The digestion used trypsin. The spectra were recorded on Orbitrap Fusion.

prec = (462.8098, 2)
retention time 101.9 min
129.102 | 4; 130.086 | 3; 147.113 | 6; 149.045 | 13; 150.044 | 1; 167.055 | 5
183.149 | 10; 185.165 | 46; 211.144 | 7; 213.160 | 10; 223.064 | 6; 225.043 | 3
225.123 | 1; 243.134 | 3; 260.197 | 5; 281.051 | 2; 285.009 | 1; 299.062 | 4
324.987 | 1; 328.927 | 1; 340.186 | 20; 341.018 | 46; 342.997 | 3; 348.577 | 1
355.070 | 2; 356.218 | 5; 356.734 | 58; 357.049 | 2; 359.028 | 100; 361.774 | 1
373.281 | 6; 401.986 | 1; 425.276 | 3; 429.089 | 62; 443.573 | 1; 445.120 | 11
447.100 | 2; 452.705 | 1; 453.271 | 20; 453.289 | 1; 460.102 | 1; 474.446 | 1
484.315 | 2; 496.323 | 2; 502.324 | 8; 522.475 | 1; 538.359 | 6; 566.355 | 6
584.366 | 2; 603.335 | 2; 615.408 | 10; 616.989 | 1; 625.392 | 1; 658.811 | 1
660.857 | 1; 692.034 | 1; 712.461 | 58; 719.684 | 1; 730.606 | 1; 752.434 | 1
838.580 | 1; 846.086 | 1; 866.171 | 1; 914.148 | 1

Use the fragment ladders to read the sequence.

Precursor m/z 462.8098, charge 2+, neutral mass 923.605 Da.

y series, reading in from the C-terminus, initial value water plus a proton (19.018):
y1 147.113: +128.095 = K
y2 260.197: +113.084 = L/I
y3 373.281: +113.084 = L/I
y4 502.324: +129.043 = E
y5 615.408: +113.084 = L/I
y6 712.461: +97.053 = P
The gap from the last y ion to the whole peptide (MH+) is 212.15, which corresponds to a mass that would fit L/I + V

Partial sequence: <212.15>PLELLK. L stands for leucine or isoleucine, which have the same mass.

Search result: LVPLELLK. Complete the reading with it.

LV accounts for the 212.15 gap (calc. 212.152).
The whole peptide comes to 923.606 Da, against 923.605 measured.

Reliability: very strong
Interpreted peaks: y6 = 712.46, y6^2 = 356.73, a2 = 185.17, int(PLEL) = 453.27, int(PLE) = 340.19, y5 = 615.41, b2 = 213.16, y4 = 502.32, y3 = 373.28, int(PLELL) = 566.36, y1 = 147.11, y2 = 260.20, int(LEL) = 356.22, y1-H2O = 129.10, y1-NH3 = 130.09, y4-H2O = 484.32